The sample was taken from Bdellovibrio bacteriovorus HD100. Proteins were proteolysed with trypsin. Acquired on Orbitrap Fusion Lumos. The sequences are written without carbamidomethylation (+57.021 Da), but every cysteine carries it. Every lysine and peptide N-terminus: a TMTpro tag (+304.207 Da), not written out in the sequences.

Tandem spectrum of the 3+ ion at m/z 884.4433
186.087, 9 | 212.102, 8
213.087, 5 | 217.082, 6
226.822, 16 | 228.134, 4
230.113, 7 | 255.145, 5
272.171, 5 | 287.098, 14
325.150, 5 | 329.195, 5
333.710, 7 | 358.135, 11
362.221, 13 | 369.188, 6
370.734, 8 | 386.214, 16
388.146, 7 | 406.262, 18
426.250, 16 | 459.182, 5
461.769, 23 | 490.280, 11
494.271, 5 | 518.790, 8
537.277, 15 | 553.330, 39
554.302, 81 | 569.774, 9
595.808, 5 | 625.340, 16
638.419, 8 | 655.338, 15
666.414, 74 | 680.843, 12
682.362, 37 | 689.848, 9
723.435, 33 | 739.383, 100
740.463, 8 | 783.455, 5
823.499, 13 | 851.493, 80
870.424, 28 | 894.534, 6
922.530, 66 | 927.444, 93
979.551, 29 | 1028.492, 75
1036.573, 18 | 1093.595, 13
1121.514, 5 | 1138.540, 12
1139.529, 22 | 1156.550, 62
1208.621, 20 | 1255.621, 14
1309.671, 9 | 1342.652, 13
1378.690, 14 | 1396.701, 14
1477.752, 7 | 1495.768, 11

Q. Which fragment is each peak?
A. y2 +PR 272.171; y3 +G 329.195; y4 +G 386.214; y6 +PA 554.302; y7 +A 625.340; y8 +G 682.362; y9 +G 739.383; y10 +M 870.424; y11 +G 927.444; y12 +T 1028.492; y13 +Q 1156.550; y14 +V 1255.621; y15 +S 1342.652; b1 +T 406.262; b2 +F 553.330; b3 +L 666.414; b4 +G 723.435; b5 +Q 851.493; b6 +A 922.530; b7 +G 979.551; b8 +G 1036.573; b9 +G 1093.595; b10 +D 1208.621; b11 +T 1309.671; b12 +S 1396.701; b13 +V 1495.768; y2-17 255.145; y4-17 369.188; y6-17 537.277; y13-18 1138.540; y13-17 1139.529; y13-18(2+) 569.774; b12-18 1378.690; b13-18 1477.752; a3 638.419; a5 823.499; a6 894.534; int. GQ 186.087; int. GGP 212.102; int. DT 217.082; int. VQ 228.134; int. QT 230.113; int. GGGD 287.098

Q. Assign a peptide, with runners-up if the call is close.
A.
1. TFLGQAGGGDTSVQTGMGGAPAGGPR: 99%

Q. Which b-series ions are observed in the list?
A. b1, b2, b3, b4, b5, b6, b7, b8, b9, b10, b11, b12 and b13.